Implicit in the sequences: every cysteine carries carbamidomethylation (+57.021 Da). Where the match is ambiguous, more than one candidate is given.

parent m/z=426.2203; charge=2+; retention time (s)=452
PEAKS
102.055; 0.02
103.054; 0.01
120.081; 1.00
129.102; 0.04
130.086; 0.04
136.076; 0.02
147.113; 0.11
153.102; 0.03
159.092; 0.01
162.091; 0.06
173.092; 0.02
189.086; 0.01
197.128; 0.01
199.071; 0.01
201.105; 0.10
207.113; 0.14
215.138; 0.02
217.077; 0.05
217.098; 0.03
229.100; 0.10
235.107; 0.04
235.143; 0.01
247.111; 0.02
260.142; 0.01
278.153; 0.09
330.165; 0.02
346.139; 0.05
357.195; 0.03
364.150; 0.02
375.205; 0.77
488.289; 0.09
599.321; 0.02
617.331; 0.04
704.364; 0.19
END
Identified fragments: imm F (120.081) | y3 (375.205) | y6 (704.364) | a2 (207.113) | y1 (147.113) | int. PM-28 (201.105) | int. PM (229.100) | y4 (488.289) | y2 (278.153) | b3-18 (346.139) | y1-18 (129.102) | y5 (617.331) | y1-17 (130.086) | b2 (235.107) | y3-18 (357.195) | b2-18 (217.098) | y5-18 (599.321) | int. SEI (330.165) | b3 (364.150) | imm E (102.055) | y2-18 (260.142)
First choice: FSEIPMK
P(correct): 99%
Theoretical neutral mass: 850.4259 Da | Precursor mass error: +0.2 ppm | Share of listed intensity explained: 91% | Precursor neutral mass: 850.426 Da

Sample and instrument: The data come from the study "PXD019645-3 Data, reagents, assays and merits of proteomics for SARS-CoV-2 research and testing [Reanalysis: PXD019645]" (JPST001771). The sample: material: cells. Protease for the digest: trypsin. Source instrument: Orbitrap Fusion Lumos.